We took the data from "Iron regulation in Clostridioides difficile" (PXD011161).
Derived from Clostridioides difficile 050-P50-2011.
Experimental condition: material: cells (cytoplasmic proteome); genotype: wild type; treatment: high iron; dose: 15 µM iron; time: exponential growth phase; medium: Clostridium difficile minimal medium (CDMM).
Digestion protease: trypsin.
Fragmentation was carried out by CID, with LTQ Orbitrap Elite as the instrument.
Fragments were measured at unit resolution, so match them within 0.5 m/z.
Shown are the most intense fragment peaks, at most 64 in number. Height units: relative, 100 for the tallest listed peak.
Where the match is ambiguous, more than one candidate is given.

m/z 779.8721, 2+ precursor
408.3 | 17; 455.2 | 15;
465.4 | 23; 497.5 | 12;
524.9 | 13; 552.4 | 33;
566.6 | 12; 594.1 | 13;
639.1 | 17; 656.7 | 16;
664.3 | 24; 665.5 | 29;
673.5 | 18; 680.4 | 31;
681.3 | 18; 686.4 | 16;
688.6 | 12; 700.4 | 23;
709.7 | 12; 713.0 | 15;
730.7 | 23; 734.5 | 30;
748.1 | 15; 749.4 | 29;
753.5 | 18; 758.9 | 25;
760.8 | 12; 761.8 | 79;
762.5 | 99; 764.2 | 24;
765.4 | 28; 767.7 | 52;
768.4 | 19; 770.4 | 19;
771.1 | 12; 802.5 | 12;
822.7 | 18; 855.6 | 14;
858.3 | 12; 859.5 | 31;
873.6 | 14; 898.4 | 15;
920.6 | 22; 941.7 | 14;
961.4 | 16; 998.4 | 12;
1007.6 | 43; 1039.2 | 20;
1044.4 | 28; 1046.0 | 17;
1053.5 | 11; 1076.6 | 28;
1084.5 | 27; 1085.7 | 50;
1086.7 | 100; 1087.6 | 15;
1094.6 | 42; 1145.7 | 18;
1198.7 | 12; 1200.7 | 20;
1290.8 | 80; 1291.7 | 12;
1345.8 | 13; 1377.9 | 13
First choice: NVSLTGQGYSSPVSY (prob. 99%)
Mods: none | Calculated mass: 1557.7311 Da | Precursor mass error: -0.9 ppm | Backbone bonds with an ion: 10 of 14 | Observed mass: 1557.730 Da | Specificity: one end was not made by the enzyme
Peak labels: 465.4 is y4; 497.5 is b5-H2O; 552.4 is y5; 700.4 is b7; 771.1 is p-H2O(2+); 802.5 is y7; 859.5 is y8; 920.6 is b9; 1007.6 is b10; 1044.4 is y10; 1076.6 is b11-H2O; 1094.6 is b11; 1145.7 is y11; 1290.8 is b13; 1291.7 is b13 13C; 1345.8 is y13; 1377.9 is b14